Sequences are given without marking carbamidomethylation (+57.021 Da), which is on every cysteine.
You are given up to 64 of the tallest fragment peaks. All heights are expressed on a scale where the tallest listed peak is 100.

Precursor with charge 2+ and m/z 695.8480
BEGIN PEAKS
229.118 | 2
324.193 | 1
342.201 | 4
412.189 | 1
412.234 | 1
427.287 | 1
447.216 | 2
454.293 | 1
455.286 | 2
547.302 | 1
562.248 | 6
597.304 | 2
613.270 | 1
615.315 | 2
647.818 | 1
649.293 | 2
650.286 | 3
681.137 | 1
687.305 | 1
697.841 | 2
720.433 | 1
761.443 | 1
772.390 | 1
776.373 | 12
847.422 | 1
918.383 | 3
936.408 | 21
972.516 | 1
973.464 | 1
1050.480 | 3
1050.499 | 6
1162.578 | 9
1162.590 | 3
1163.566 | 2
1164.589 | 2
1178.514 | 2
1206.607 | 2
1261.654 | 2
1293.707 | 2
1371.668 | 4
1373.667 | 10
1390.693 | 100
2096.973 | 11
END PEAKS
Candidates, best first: {"EVILCK[hydroxyisobutyryl]DQDGK": "90%"}
Mods: hydroxyisobutyrylation on K6
Formula: C58H99N15O22S
Calculated monoisotopic mass: 1389.6810 Da
Precursor error: +0.3 ppm
Cleavages seen: 7 of 10
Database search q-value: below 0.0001
Protein match: Syntenin-1 (Sdcbp, O08992)
Position in protein: 115-125
Organism: Mus musculus
Stretches of unproven order: Q8-K11
Fragment ions:
m/z 447.216: y4
m/z 562.248: y5
m/z 776.373: y6
m/z 936.408: y7
m/z 1162.578: y9
m/z 1261.654: y10
m/z 229.118: b2
m/z 342.201: b3
m/z 455.286: b4
m/z 615.315: b5
m/z 918.383: y7-H2O
m/z 324.193: b3-H2O
m/z 597.304: b5-H2O
m/z 427.287: a4
m/z 1390.693: precursor

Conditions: The sample comes from Mus musculus. Conditions of this sample: material: kidney. Cleaved with trypsin. Mass spectrometer: timsTOF Pro. Multiply charged fragments may be listed at their singly charged m/z, since the data were charge-deconvoluted.